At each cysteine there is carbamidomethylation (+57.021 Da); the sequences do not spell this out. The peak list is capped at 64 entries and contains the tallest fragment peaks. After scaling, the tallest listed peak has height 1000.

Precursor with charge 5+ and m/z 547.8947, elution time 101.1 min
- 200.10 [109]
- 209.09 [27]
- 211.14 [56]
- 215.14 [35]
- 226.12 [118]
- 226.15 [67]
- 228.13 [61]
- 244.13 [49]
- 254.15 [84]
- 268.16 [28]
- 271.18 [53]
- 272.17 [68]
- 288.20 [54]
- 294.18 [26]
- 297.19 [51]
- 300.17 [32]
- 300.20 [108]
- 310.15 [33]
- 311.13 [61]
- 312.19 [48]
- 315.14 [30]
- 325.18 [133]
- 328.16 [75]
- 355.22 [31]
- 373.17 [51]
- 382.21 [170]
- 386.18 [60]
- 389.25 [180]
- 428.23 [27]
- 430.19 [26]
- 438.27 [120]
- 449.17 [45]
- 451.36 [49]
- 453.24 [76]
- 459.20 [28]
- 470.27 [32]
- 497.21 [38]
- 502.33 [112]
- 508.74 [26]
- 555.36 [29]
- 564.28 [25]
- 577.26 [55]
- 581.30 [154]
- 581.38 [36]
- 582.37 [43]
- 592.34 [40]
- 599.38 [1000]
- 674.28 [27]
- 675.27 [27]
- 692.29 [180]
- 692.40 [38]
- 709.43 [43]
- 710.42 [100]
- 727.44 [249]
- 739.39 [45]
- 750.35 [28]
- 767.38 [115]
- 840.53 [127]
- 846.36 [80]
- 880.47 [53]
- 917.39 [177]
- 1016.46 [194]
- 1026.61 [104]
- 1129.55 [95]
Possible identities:
- DKEGFDPGAVIPGVQAQWIQPLTIR [almost certain, 99%]
Mods: none; Chemical formula: C125H195N33O36; Monoisotopic mass: 2734.4442 Da; Error: -2.6 ppm; Explained intensity: 86%; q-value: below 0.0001; From protein: Plastocyanin-like domain-containing protein (NITMOv2_3660, A0A0K2GHG0); Protein positions: 185-209; Taxon: Nitrospira moscoviensis; Observed mass: 2734.437 Da; Residues the ladder does not order: D1-K2, P7-G8, P12-Q17, I24-R25
Annotated peaks: 599.38 y(5), 727.44 y(6), 1016.46 b(10), 389.25 y(3), 692.29 b(6), 917.39 b(9), 382.21 int. PGVQ, 581.30 int. PGVQAQ, 325.18 int. PGAV, 840.53 y(7), 438.27 int. PGAVI, 226.12 b(2)-H2O, 502.33 y(4), 200.10 int. QA, 300.20 y(5)^2, 1026.61 y(8), 710.42 y(6)-NH3, 1129.55 b(11), 254.15 int. PGV, 846.36 b(8), 453.24 int. PGVQA, 328.16 int. QAQ, 272.17 int. WI-CO, 228.13 int. VQ, 386.18 int. AQW, 211.14 int. IP, 577.26 b(5), 288.20 y(2), 271.18 y(2)-NH3, 373.17 b(3), 244.13 b(2), 312.19 int. PLT, 449.17 int. EGFD, 709.43 y(6)-H2O, 581.38 y(5)-H2O, 215.14 int. LT, 300.17 int. WI, 355.22 y(6)-H2O^2, 315.14 int. QW, 459.20 b(9)^2, 268.16 int. IPG, 674.28 b(6)-H2O, 428.23 int. QWI, 294.18 int. PLT-H2O, 430.19 b(4), 508.74 b(10)^2

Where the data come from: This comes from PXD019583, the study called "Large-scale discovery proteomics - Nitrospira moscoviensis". Species sampled: Nitrospira moscoviensis. Experimental condition: run type: fraction series; strain: M-1; genome: NZ_CP011801.1; material: cells; medium: NOB mineral salts medium with nitrite; setting: membrane bioreactor, steady state; extract: soluble protein fraction, high pH reversed-phase fractionated; fraction: high pH fraction 6. Proteins were proteolysed with trypsin. The data come from Q Exactive.